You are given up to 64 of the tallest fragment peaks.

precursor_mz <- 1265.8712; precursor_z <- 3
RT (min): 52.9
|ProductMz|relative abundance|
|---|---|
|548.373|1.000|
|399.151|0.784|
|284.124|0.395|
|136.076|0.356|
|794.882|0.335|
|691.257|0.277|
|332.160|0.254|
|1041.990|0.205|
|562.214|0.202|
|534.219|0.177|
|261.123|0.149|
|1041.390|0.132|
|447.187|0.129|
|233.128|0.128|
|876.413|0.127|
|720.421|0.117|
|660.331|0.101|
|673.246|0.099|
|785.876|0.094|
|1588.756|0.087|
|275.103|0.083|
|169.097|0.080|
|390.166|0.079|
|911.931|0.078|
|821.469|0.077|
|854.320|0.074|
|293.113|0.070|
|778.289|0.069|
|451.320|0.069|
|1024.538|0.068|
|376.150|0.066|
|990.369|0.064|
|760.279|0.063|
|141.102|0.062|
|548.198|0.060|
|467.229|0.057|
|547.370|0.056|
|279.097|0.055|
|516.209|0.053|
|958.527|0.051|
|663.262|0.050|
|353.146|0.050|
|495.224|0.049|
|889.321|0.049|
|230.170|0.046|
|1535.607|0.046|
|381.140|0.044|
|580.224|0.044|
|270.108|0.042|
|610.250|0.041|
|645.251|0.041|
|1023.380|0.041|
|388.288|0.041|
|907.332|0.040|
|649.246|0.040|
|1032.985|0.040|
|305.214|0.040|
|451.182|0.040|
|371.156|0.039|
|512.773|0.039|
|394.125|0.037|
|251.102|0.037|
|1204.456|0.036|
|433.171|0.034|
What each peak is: 451.320 = y1; 548.373 = y2; 720.421 = y4; 821.469 = y5; 958.527 = y6; 293.113 = b2; 390.166 = b3; 691.257 = b6; 854.320 = b7; 1588.756 = y12-CH4SO; 275.103 = b2-H2O; 673.246 = b6-H2O; 663.262 = a6; 270.108 = internal-PGD; 284.124 = internal-PAD; 332.160 = internal-YPA; 371.156 = internal-TGDP; 376.150 = internal-YDP; 394.125 = internal-DDY; 399.151 = internal-PADD; 433.171 = internal-YPGD; 447.187 = internal-YPAD; 451.182 = internal-TAYD; 495.224 = internal-PYAY; 548.198 = internal-PGDYD; 562.214 = internal-PADDY; 136.076 = immonium Y; 305.214 = tag ion
Best candidate: (+42.01)-SYPADDYESETAYDPYAYPGDYDM(+15.99)HTGDPK(+304.21) (probable)
Formula: C162[13C]7H228N34[15N]2O62S
Precursor error: +6.0 ppm
Explained intensity: 62%
Cleavages seen: 9 of 29
From protein: Eukaryotic translation initiation factor 3 subunit L (Eif3l, G3V7G9)
Position in protein: 2-31
Observed mass: 3794.592 Da

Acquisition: The material is from Rattus norvegicus. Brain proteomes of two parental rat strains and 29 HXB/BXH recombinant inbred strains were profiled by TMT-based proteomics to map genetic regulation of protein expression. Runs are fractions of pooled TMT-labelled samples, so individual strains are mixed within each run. Sample details: material: whole brain. Protease for the digest: trypsin. Spectra were acquired by HCD fragmentation; the instrument was Orbitrap Fusion.